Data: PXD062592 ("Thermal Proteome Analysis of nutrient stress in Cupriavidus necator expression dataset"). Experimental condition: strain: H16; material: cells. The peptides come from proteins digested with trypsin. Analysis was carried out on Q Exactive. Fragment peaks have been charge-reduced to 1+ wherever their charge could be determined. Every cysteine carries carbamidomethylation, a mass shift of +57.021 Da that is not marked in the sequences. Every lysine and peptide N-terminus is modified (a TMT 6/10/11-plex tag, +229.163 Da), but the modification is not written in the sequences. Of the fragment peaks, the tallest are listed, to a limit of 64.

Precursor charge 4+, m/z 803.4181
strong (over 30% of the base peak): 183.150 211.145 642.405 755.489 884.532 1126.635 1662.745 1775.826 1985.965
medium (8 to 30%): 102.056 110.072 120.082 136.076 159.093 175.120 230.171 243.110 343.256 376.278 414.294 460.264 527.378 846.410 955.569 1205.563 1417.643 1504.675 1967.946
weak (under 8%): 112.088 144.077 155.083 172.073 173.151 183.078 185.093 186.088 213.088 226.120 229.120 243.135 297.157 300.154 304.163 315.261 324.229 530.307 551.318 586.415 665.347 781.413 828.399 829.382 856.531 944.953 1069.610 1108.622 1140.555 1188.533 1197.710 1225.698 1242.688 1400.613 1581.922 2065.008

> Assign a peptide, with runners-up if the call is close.
LALDLEANGVPIIGTSPDMIDAAEDRER
P(correct): 0.99

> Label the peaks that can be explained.
1985.965 = y18, 1126.635 = b9, 642.405 = b4, 884.532 = b6, 183.150 = int. PI-28, 755.489 = b5, 1775.826 = y16, 211.145 = int. PI, 1662.745 = y15, 846.410 = y7, 230.171 = whole tag, 1205.563 = y10, 175.120 = y1, 955.569 = b7, 102.056 = immonium E, 414.294 = b2, 1417.643 = y12, 1967.946 = y18-18, 527.378 = b3, 460.264 = y3, 343.256 = b1, 1504.675 = y13, 243.110 = int. ANG, 1225.698 = b10, 172.073 = int. NG, 1069.610 = b8, 186.088 = int. AN, 829.382 = y7-17, 828.399 = y7-18, 1400.613 = y12-17, 213.088 = int. PD, 304.163 = y2, 944.953 = y17(2+), 243.135 = int. LE, 856.531 = a6, 144.077 = int. NG-28, 324.229 = int. PII, 300.154 = int. ALD, 1108.622 = b9-18, 315.261 = a1, 1188.533 = y10-17, 1197.710 = a10, 229.120 = int. LD, 112.088 = immonium R-17, 185.093 = int. SP

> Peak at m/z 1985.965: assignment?
The m/z 1985.965 peak is y18, meaning the last 18 residues (PIIGTSPDMIDAAEDRER), charge 1+.

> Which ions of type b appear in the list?
b1, b2, b3, b4, b5, b6, b7, b8, b9 and b10.